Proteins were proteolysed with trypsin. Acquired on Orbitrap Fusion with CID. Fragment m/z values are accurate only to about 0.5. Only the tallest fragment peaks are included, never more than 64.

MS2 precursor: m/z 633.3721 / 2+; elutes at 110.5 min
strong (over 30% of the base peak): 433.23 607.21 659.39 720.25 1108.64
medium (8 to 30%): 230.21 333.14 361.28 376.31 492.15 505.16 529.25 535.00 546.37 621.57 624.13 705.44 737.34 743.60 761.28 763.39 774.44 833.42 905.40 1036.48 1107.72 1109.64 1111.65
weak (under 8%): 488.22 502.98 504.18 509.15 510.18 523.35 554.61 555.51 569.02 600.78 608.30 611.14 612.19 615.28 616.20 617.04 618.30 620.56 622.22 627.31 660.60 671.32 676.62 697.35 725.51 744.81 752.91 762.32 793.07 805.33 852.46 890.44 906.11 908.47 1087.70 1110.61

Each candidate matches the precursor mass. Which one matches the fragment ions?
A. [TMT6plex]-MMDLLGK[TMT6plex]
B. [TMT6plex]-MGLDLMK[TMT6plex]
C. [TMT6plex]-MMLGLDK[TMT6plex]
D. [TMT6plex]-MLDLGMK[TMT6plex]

Answer: A
Count of matched b and y ions: 12 for A, 5 for B, 6 for C and 4 for D.

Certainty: secure, 99%
Fragment ions: b3 607.21, y4 659.39, y2 433.23, b4 720.25, y1 376.31, y6 905.40, y3 546.37, parent-H2O++ 624.13, b5 833.42, y3-NH3 529.25, y5 774.44, b2 492.15, b1 361.28, a1 333.14, b3 iso1 608.30, b6 890.44